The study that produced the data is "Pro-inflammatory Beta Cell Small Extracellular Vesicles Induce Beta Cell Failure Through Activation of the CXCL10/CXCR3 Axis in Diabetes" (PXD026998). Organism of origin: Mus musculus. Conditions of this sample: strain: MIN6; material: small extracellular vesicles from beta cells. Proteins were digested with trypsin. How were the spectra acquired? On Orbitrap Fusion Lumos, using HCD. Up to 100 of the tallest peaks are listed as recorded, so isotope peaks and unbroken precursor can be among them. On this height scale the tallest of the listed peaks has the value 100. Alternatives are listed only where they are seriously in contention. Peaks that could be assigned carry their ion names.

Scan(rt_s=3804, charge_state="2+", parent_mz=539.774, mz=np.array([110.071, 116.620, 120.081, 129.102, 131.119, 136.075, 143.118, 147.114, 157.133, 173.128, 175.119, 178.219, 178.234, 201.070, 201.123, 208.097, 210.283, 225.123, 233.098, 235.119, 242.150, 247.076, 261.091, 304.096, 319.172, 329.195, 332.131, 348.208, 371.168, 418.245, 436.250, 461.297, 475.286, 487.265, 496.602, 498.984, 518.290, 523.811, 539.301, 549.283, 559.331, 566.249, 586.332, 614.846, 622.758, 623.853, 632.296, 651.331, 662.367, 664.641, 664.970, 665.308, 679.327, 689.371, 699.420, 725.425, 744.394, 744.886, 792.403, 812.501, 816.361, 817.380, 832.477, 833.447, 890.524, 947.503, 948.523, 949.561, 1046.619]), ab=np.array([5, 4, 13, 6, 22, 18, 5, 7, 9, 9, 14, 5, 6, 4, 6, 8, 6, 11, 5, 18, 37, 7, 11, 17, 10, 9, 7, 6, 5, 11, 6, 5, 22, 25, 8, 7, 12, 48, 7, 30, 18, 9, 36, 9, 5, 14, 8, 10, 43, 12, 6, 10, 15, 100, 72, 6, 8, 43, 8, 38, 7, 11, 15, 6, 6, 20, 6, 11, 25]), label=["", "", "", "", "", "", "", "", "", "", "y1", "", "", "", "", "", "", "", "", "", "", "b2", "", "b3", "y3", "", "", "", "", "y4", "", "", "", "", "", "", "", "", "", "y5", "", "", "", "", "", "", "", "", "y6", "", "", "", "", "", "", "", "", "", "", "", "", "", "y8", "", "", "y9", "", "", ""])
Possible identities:
1. MDGLLMVSGR (almost certain)
Modified residues: none
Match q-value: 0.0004
Protein's organism: Mus musculus
Precursor neutral mass: 1077.533 Da
Residues whose order the peaks leave open: S8-G9
Likely interfering peptide: LQMEAPHIIVGTPGR, 3+, precursor 540.30. Ions: 242.150 (b2), 329.195 (y3), 487.265 (y5), 586.332 (y6), 699.420 (y7), 812.501 (y8), 949.561 (y9), 1046.619 (y10)